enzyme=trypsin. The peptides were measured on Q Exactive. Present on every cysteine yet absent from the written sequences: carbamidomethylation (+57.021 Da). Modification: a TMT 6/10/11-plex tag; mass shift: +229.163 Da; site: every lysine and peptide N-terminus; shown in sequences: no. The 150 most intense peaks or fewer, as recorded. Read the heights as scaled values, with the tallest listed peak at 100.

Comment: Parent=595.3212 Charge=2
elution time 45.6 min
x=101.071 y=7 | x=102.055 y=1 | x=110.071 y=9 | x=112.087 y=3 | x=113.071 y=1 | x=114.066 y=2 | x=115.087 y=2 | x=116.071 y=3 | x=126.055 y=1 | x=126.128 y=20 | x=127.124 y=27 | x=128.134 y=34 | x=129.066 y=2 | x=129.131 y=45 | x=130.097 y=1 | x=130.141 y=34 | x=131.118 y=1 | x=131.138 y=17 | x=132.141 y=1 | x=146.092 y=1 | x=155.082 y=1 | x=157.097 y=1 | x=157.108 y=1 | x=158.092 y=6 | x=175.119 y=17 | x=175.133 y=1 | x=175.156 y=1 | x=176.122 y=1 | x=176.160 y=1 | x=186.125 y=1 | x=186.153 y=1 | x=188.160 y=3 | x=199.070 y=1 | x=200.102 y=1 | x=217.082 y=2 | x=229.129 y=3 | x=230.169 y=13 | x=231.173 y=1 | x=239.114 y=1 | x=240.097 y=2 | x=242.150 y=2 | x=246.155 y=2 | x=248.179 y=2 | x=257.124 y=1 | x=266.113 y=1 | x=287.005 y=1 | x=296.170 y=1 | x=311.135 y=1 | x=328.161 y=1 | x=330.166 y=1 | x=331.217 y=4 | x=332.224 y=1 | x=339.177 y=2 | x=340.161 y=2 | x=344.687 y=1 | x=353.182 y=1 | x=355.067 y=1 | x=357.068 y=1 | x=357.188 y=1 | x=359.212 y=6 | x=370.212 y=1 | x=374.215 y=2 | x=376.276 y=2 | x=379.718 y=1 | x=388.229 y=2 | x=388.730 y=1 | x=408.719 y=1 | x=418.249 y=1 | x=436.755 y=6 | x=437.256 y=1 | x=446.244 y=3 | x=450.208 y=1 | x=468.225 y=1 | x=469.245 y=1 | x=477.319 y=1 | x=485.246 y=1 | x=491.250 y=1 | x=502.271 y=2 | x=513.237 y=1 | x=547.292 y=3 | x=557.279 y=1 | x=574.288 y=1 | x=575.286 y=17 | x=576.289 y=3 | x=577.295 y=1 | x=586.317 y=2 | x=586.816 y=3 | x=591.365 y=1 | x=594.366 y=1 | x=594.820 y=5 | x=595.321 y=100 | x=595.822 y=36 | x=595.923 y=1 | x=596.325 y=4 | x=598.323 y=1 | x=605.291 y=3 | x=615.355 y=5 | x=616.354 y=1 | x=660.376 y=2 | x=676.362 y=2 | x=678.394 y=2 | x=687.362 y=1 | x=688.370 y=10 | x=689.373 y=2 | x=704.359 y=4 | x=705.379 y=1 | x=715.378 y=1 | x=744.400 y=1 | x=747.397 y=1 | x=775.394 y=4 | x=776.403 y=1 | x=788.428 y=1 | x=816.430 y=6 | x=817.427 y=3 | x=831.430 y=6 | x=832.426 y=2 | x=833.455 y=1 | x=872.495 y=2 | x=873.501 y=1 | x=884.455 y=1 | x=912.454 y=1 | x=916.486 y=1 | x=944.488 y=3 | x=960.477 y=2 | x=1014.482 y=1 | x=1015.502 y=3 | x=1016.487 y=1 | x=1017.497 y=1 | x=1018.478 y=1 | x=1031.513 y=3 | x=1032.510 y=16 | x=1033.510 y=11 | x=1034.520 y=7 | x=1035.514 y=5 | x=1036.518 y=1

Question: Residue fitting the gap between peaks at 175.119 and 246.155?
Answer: The gap is 71.036, which matches alanine (A), residue mass 71.037.

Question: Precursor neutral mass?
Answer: Using (m/z − 1.00728) × 2, the mass is 1188.628 Da.

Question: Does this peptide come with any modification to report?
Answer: No, nothing to report.

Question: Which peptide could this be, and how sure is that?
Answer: ESELQQAR
ID confidence: 0.99

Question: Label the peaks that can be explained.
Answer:
101.07 imm. Q
102.06 imm. E
112.09 imm. R-NH3
126.13 tag reporter
127.12 tag reporter
128.13 tag reporter
129.13 tag reporter
130.14 tag reporter
131.14 tag reporter
132.14 tag reporter isotope
157.11 y1-H2O
158.09 y1-NH3
175.12 y1
176.12 y1 isotope
199.07 SE-H2O internal
200.10 QA internal
217.08 SE internal
229.13 y2-NH3
230.17 intact tag
231.17 intact tag isotope
242.15 LQ internal
246.16 y2
257.12 QQ internal
328.16 QQA internal
330.17 SEL internal
331.22 a1
332.22 a1 isotope
357.19 y3-NH3
359.21 b1
374.22 y3
418.25 a2
446.24 b2
485.25 y4-NH3
502.27 y4
547.29 a3
557.28 b3-H2O
575.29 b3
576.29 b3 isotope
577.30 b3 2nd isotope
586.32 p-H2O^2+
586.82 p-H2O^2+ isotope
595.32 p^2+
595.82 p^2+ isotope
596.33 p^2+ 2nd isotope
598.32 y5-NH3
615.36 y5
616.35 y5 isotope
660.38 a4
688.37 b4
689.37 b4 isotope
744.40 y6
788.43 a5
816.43 b5
817.43 b5 isotope
831.43 y7
832.43 y7 isotope
916.49 a6
944.49 b6

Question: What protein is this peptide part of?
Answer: Ig-like domain-containing protein (AZGP1, A0ABI7WDX1), residues 86 to 93.